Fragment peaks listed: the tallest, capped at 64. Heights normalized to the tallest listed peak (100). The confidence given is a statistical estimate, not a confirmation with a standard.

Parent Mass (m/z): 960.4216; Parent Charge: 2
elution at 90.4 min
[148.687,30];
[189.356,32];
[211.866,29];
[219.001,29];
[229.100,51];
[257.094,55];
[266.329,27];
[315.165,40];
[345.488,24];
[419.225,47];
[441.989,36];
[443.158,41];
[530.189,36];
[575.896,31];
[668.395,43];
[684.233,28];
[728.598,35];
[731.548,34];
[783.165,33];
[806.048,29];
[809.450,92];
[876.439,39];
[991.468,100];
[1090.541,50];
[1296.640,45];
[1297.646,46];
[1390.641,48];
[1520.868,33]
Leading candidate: C(pyrocam)IEGSGDQVDTNELSGGAK
Reliability: uncertain, 40%
Neutral mass: 1918.829 Da
Assignments: y5 419.225, y9 876.439, y10 991.468, y11 1090.541, y14 1390.641, b2 257.094, b4 443.158, b5 530.189, y4-17 315.165, b7-18 684.233, a2 229.100

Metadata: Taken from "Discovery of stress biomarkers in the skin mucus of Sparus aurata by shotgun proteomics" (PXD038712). Source species: Sparus aurata. Conditions of this sample: material: skin mucus; treatment: hypoxia. enzyme=trypsin. For these measurements the instrument was Q Exactive.